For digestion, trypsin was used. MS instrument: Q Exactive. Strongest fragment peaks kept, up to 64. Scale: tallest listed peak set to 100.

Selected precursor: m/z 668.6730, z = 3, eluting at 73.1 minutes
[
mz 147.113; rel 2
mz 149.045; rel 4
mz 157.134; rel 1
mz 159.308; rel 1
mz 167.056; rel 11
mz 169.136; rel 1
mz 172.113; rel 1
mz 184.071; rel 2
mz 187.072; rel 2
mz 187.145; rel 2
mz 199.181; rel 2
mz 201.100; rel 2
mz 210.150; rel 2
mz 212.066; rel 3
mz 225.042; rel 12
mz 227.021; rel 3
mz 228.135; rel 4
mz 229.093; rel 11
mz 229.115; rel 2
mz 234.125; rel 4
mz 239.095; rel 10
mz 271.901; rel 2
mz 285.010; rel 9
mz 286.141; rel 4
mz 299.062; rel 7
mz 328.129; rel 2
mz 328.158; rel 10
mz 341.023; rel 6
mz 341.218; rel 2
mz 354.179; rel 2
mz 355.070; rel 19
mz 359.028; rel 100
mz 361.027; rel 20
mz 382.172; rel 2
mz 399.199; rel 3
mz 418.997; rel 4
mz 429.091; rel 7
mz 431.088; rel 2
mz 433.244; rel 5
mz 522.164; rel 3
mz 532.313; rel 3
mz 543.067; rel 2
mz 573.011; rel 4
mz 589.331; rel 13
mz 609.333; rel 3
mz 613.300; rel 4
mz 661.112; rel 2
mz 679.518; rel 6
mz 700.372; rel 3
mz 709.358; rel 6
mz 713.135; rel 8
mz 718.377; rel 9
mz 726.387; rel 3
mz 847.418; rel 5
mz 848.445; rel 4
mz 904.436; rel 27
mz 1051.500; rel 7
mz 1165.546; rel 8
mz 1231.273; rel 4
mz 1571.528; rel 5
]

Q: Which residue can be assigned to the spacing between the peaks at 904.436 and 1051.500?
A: For a gap of 147.064, the match is phenylalanine (F), with residue mass 147.068.

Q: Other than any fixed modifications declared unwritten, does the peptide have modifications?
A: None to report.

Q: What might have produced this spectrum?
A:
* NNVAVDIINFGEEGVNTAK: near certain

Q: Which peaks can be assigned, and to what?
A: y1+ (147.113), a2+ (201.100), b2-NH3+ (212.066), b2+ (229.093), internal AVD (286.141), b3+ (328.158), internal IIN (341.218), b4-NH3+ (382.172), b4+ (399.199), y4+ (433.244), y5+ (532.313), y6+ (589.331), b6+ (613.300), y7-H2O+ (700.372), b7-NH3+ (709.358), y7+ (718.377), b7+ (726.387), y8+ (847.418), y9+ (904.436), y10+ (1051.500), y11+ (1165.546)

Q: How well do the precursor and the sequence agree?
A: Using the theoretical m/z of 668.6726, one obtains an error of +0.6 ppm.

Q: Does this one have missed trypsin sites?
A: Missed sites: 0.